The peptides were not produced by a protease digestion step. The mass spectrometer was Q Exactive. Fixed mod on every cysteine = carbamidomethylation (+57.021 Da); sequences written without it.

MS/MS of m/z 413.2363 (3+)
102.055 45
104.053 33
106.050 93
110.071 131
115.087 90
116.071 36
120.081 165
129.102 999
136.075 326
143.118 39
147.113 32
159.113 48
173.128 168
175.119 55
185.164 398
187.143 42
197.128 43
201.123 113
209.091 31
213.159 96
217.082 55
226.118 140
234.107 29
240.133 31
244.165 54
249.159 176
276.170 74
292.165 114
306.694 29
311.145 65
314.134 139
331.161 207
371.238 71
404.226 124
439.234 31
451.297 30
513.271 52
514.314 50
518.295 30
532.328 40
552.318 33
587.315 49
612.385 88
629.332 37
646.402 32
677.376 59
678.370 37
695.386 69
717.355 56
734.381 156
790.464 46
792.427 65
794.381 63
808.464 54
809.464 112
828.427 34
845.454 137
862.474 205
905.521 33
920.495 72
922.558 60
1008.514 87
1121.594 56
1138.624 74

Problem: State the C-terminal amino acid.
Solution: The residue is serine (S).

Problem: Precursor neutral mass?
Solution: Neutral mass = 3 × (m/z − 1.00728) = 1236.687 Da.

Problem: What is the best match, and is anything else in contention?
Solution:
  VLYKFKQPQS: firm, 99%

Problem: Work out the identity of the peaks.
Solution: y(1) 106.050, F immonium 120.081, Y immonium 136.075, a(2) 185.164, b(2) 213.159, y(2)-NH3 217.082, y(2) 234.107, y(3)-NH3 314.134, y(3) 331.161, int FKQ 404.226, int YKF 439.234, y(8)(2+) 513.271, int LYKF 552.318, y(5) 587.315, y(6)-NH3 717.355, y(6) 734.381, y(7)-NH3 845.454, y(7) 862.474, y(8)-NH3 1008.514, y(9)-NH3 1121.594, y(9) 1138.624

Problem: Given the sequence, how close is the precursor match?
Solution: Theoretical m/z 413.2362; mass error +0.3 ppm.